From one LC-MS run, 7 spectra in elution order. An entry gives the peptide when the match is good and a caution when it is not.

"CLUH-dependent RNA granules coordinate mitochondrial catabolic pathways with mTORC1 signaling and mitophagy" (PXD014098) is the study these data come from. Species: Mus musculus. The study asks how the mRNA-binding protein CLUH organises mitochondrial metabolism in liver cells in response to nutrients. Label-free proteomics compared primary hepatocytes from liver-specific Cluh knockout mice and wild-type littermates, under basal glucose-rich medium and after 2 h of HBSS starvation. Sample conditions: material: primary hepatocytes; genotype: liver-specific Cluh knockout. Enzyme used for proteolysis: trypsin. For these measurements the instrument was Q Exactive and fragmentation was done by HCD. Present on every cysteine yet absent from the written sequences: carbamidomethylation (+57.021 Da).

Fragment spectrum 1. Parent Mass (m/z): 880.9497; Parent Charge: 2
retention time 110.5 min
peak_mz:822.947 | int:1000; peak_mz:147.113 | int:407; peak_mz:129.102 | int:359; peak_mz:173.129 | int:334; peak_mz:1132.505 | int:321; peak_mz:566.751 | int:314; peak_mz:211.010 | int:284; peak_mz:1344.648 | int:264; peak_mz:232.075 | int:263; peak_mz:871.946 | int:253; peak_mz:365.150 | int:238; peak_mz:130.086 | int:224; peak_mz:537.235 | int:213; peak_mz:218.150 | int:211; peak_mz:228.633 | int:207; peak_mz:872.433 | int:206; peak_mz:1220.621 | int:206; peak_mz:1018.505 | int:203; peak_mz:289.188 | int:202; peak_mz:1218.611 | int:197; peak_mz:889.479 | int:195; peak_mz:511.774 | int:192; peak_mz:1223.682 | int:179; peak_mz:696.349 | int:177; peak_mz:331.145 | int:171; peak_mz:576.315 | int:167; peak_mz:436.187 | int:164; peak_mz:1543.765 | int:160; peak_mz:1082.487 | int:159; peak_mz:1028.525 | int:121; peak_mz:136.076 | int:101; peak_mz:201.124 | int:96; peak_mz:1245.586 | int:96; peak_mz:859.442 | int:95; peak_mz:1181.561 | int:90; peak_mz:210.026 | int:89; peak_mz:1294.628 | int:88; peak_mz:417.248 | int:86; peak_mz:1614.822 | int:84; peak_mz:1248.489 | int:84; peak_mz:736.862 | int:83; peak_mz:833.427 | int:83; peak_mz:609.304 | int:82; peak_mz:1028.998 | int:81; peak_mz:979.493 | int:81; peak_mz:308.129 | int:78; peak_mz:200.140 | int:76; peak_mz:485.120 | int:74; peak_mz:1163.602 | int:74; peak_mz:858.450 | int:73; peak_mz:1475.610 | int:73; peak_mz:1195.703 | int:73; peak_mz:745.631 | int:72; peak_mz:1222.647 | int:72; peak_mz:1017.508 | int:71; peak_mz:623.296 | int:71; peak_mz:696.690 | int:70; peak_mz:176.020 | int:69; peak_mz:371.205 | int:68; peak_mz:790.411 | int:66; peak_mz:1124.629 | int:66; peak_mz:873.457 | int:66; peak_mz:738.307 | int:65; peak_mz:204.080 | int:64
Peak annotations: y1 147.113 | y1-18 129.102 | b10 1132.505 | b10^2+ 566.751 | b12 1344.648 | p-18^2+ 871.946 | y1-17 130.086 | y2 218.150 | p-17^2+ 872.433 | y3 289.188 | b14 1543.765 | y2-17 201.124 | b11 1245.586 | y4 417.248 | b13^2+ 736.862 | y2-18 200.140 | b11^2+ 623.296 | y8 873.457
Top candidate: LGREEATMEDIVQAAK
Reliability: highly likely
Molecular formula: C73H125N21O27S
Share of listed intensity explained: 34%
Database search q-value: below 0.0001
Taxon: Mus musculus

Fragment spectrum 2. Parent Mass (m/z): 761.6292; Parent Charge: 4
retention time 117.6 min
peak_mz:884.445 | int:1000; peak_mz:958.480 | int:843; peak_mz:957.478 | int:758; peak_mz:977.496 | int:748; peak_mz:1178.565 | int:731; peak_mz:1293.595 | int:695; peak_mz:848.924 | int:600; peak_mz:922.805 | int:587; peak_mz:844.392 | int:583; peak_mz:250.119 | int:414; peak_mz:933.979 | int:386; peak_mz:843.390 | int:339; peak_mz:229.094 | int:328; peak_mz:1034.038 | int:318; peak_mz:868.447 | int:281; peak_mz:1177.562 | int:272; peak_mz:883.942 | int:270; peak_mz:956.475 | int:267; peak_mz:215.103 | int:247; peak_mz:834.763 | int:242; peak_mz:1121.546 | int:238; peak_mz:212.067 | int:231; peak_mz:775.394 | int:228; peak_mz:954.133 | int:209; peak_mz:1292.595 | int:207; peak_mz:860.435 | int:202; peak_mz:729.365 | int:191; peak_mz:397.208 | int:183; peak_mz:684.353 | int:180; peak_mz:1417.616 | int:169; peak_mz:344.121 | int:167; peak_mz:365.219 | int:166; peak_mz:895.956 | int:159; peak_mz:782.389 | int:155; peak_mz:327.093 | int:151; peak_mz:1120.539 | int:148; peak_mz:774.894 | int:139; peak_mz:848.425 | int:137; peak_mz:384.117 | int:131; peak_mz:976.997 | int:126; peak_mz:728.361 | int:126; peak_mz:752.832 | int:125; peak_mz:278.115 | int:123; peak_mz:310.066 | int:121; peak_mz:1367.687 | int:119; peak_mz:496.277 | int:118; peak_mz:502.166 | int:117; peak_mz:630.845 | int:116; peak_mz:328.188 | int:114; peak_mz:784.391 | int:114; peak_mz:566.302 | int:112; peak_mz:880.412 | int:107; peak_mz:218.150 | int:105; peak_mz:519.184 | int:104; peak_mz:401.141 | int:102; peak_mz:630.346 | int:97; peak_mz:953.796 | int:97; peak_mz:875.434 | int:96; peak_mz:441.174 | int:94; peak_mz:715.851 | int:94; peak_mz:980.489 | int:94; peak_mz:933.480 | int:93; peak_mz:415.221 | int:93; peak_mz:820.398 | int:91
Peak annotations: y24^3+ 922.805 | a2 250.119 | y23^3+ 868.447 | y22^3+ 834.763 | y15^2+ 860.435 | y16^2+ 895.956 | y13^2+ 782.389 | b2 278.115 | b3 441.174
Top candidate: NYYTPDRMVLAGVGVEHEHLVECARK
Reliability: about even
Probably co-isolated: NNDGYIDYAEFAK [z=2] - y2 218.150 | b2 229.094 | b3 344.121 | y3 365.219 | b4 401.141 | y6 728.361 | y7 843.390 | y8 956.475

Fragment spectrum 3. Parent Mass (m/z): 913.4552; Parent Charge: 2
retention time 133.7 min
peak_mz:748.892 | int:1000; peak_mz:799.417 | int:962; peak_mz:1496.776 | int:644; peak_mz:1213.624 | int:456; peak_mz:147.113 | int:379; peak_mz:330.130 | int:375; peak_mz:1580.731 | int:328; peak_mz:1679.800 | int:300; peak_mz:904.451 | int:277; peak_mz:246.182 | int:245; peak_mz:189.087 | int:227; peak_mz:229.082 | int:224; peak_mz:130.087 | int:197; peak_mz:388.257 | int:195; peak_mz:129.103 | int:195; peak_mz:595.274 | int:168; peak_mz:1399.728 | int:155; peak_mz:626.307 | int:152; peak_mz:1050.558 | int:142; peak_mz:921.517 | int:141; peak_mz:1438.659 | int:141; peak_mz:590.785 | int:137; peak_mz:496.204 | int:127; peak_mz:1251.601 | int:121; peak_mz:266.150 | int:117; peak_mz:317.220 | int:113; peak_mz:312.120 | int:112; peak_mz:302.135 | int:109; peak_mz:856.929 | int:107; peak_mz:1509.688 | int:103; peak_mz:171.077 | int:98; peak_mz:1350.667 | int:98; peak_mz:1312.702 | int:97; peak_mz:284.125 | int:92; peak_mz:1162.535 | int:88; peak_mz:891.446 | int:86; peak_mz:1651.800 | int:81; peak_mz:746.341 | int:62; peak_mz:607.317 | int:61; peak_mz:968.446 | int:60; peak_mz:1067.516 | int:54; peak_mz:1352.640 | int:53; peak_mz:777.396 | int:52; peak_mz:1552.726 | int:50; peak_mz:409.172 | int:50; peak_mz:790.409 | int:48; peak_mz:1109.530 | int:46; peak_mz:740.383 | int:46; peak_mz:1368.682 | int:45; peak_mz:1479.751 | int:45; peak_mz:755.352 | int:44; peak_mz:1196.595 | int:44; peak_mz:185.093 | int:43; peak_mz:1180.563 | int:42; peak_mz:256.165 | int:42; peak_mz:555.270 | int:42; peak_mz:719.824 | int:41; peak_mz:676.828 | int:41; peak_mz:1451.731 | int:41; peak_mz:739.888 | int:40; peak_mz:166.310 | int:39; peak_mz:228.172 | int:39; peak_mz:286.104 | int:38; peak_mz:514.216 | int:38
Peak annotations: y13^2+ 748.892 | y14^2+ 799.417 | y13 1496.776 | y10 1213.624 | y1 147.113 | b3 330.130 | b14 1580.731 | b15 1679.800 | p-18^2+ 904.451 | y2 246.182 | b2 229.082 | y1-17 130.087 | y4 388.257 | y1-18 129.103 | b6-18 595.274 | y12 1399.728 | y9 1050.558 | y8 921.517 | b12 1438.659 | b5-18 496.204 | y3 317.220 | b3-18 312.120 | a3 302.135 | y15^2+ 856.929 | b13 1509.688 | y11 1312.702 | b10 1162.535 | a15 1651.800 | b13-18^2+ 746.341 | y10^2+ 607.317 | a14 1552.726 | b4-18 409.172 | y14-18^2+ 790.409 | y13-17^2+ 740.383 | y13-17 1479.751 | b13^2+ 755.352 | y10-17 1196.595 | int PS 185.093 | b12^2+ 719.824 | y13-18^2+ 739.888 | y2-18 228.172 | b5 514.216
Top candidate: (+42.01)-ADTPSVYETRFEAAVK
Reliability: almost certain
Molecular formula: C81H124N20O28
Share of listed intensity explained: 82%
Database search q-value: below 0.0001
Taxon: Mus musculus

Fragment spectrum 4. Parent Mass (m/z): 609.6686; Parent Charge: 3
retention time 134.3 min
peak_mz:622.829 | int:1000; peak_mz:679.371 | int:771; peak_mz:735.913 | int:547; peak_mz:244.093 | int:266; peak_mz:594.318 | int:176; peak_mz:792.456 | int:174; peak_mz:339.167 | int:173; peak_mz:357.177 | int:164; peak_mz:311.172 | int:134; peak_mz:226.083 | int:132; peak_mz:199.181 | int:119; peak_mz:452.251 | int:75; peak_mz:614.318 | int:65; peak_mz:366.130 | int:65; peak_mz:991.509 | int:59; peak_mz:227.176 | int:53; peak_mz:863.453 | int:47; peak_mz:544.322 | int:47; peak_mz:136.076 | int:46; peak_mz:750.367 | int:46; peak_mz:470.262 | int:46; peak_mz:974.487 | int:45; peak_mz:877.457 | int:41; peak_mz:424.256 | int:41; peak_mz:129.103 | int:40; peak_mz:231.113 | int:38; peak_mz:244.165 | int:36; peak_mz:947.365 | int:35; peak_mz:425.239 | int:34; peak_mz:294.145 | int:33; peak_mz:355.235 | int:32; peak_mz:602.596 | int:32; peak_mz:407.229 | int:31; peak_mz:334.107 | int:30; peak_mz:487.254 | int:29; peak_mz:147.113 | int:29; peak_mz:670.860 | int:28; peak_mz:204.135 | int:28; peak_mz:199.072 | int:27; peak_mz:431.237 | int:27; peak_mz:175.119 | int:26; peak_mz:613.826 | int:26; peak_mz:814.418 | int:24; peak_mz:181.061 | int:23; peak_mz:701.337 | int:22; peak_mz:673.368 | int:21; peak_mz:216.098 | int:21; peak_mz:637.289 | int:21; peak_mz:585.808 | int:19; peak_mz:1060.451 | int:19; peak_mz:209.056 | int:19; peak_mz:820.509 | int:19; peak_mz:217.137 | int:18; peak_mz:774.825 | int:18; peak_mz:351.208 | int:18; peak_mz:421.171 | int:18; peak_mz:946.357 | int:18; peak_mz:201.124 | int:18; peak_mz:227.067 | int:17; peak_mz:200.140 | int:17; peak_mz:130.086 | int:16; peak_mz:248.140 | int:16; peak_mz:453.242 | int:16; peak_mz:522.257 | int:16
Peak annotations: y12^2+ 622.829 | y13^2+ 679.371 | y14^2+ 735.913 | b2 244.093 | y11^2+ 594.318 | y15^2+ 792.456 | b3-18 339.167 | b3 357.177 | b2-18 226.083 | b4-18 452.251 | y12-17^2+ 614.318 | y5 544.322 | b4 470.262 | y8 877.457 | y13-17^2+ 670.860 | y4 431.237 | y1 175.119 | y12-18^2+ 613.826 | y6 673.368 | a2 216.098 | y11-17^2+ 585.808 | b2-17 227.067
Top candidate: ENILLGPGRGFEIAQGR
Reliability: almost certain
Molecular formula: C80H131N25O24
Share of listed intensity explained: 73%
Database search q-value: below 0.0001
Taxon: Mus musculus
Probably co-isolated: IIQLLDDYPK [z=2] - y1 147.113 | b2 227.176 | y2 244.165 | b3 355.235 | y3 407.229 | y4 522.257 | y6 750.367 | y7 863.453 | y8 991.509

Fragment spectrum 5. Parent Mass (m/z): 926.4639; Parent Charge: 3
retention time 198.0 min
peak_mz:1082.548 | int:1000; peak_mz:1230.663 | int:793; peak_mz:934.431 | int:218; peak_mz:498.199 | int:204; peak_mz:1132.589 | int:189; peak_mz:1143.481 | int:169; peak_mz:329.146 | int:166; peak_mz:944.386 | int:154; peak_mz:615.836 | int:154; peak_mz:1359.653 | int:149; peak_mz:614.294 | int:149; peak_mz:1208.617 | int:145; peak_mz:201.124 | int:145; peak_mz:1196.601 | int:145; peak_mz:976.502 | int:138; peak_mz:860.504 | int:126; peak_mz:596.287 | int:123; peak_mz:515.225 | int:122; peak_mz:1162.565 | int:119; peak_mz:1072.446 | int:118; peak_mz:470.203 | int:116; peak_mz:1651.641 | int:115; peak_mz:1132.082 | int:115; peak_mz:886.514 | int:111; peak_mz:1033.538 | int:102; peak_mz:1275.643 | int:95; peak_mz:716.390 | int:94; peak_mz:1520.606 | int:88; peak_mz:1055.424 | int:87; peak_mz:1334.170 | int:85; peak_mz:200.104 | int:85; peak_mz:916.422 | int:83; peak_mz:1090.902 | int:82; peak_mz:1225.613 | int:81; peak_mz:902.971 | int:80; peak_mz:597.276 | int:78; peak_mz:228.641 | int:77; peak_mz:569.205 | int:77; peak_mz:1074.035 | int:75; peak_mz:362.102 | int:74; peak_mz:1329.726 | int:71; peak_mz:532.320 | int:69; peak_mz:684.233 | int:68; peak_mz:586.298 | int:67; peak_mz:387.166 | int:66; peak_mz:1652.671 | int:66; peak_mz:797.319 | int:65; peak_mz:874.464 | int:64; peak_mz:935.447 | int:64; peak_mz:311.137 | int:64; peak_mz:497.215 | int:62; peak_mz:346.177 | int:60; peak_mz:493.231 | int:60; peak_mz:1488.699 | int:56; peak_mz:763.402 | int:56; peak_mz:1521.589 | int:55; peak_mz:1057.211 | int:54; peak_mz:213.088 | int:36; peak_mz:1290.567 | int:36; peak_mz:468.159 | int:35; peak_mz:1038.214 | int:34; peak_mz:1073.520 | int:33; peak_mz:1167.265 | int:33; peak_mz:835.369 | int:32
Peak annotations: y21^2+ 1082.548 | y12 1230.663 | b4-17 498.199 | y22^2+ isotope 1132.589 | b3 329.146 | y12^2+ 615.836 | b5 614.294 | int TV 201.124 | y19^2+ 976.502 | y9 860.504 | b5-18 596.287 | b4 515.225 | y22^2+ 1132.082 | b2 200.104 | y18^2+ 902.971 | b5-17 597.276 | y21-17^2+ 1074.035 | y13 1329.726 | y5 532.320 | a5 586.298 | int AEW 387.166 | y17^2+ 874.464 | b3-18 311.137 | b4-18 497.215 | int PD 213.088
Top candidate: QAEWVPDFGPSSFVPSWGATVTGARK
Reliability: highly likely
Molecular formula: C128H185N33O37
Share of listed intensity explained: 56%
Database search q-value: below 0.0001
Taxon: Mus musculus

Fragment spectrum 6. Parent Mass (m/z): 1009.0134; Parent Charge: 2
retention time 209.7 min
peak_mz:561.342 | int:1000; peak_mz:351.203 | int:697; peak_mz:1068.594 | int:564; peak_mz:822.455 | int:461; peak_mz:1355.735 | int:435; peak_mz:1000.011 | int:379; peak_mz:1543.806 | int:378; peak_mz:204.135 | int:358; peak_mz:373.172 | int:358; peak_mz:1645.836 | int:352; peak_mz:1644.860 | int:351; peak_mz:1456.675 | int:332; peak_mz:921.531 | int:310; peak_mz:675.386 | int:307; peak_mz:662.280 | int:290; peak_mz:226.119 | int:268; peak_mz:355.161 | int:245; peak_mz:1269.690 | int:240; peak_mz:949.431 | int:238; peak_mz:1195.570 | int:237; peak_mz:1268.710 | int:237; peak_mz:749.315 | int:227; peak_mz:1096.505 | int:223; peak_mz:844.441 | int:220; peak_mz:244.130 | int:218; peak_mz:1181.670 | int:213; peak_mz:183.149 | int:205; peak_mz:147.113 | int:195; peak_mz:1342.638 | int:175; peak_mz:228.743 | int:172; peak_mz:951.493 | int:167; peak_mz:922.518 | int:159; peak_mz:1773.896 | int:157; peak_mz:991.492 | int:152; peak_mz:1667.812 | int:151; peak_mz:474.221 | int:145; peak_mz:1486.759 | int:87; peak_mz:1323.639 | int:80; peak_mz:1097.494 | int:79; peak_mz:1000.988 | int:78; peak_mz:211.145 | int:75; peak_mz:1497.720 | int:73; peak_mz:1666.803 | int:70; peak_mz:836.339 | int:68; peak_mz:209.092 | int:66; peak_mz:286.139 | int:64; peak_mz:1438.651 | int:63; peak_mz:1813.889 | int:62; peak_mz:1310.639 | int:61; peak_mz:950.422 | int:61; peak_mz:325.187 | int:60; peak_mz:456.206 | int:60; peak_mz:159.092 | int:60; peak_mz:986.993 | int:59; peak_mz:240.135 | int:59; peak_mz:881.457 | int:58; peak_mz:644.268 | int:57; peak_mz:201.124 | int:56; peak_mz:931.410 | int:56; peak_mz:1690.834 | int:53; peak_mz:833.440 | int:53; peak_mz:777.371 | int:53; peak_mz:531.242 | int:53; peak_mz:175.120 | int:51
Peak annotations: y5 561.342 | y3 351.203 | y9 1068.594 | y7 822.455 | y12 1355.735 | p-18^2+ 1000.011 | y14 1543.806 | y2 204.135 | b3 373.172 | y15 1644.860 | b13 1456.675 | y8 921.531 | y6 675.386 | b6 662.280 | b2-18 226.119 | b3-18 355.161 | b9 949.431 | b11 1195.570 | y11 1268.710 | b7 749.315 | b10 1096.505 | b2 244.130 | y10 1181.670 | int PI-28 183.149 | y1 147.113 | b12 1342.638 | y17^2+ 951.493 | y16 1773.896 | b4 474.221 | y13 1486.759 | int PI 211.145 | b15 1666.803 | b8 836.339 | b13-18 1438.651 | b16 1813.889 | int NPI 325.187 | b4-18 456.206 | b6-18 644.268 | int SL 201.124 | b9-18 931.410 | b14^2+ 777.371 | b5 531.242
Top candidate: DKETGMSSLFVFNPIFGK
Reliability: almost certain
Molecular formula: C93H141N21O27S
Share of listed intensity explained: 81%
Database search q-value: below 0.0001
Taxon: Mus musculus

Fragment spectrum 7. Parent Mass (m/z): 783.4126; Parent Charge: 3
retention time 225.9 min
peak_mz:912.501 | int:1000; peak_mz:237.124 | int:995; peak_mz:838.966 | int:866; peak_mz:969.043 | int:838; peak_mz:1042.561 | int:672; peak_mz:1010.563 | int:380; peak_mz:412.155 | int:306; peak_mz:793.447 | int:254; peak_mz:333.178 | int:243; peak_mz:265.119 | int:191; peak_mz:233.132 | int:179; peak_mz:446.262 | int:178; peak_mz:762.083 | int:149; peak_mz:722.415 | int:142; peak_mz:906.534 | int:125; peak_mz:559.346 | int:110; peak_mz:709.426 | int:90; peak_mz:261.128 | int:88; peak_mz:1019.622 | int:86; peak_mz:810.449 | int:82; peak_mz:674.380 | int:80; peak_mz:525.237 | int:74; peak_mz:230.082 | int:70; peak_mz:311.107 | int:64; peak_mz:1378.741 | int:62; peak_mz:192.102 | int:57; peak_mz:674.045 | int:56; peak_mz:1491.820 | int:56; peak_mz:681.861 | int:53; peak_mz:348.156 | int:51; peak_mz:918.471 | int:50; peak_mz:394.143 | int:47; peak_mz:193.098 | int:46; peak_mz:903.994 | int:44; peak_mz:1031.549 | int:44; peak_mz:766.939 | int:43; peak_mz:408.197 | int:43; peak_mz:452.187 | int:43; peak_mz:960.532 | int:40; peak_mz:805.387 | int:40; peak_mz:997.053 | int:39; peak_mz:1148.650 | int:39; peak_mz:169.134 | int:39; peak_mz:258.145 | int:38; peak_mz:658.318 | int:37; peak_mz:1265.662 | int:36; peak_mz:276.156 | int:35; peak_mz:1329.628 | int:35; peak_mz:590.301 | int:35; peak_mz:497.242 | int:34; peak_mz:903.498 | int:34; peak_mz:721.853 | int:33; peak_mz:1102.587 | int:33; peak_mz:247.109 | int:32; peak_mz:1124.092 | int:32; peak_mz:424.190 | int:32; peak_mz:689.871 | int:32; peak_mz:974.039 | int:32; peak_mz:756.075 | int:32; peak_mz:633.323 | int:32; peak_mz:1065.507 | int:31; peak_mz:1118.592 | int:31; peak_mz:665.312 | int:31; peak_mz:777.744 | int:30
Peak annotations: y16^2+ 912.501 | a2 237.124 | y15^2+ 838.966 | y17^2+ 969.043 | y18^2+ 1042.561 | y18-64^2+ 1010.563 | b3 412.155 | y7 793.447 | y3 333.178 | b2 265.119 | int M(+15.99)L-28 233.132 | y4 446.262 | p-64^3+ 762.083 | y6 722.415 | y8 906.534 | y5 559.346 | y12^2+ 709.426 | int M(+15.99)L 261.128 | y9 1019.622 | y14^2+ 810.449 | b4 525.237 | int YM(+15.99) 311.107 | b3-64 348.156 | b3-18 394.143 | y16-17^2+ 903.994 | y13^2+ 766.939 | int M(+15.99)LF 408.197 | y17-17^2+ 960.532 | y10 1148.650 | y2-18 258.145 | y2 276.156 | b11 1329.628 | a4 497.242 | y16-18^2+ 903.498 | b12^2+ 721.853 | b2-18 247.109 | y19^2+ 1124.092 | int YM(+15.99)L 424.190 | b11^2+ 665.312 | p-17^3+ 777.744
Top candidate: TYM(+15.99)LFGSDRLELLAYLLGEK
Reliability: almost certain
Molecular formula: C108H170N24O32S
Share of listed intensity explained: 88%
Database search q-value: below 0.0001
Taxon: Mus musculus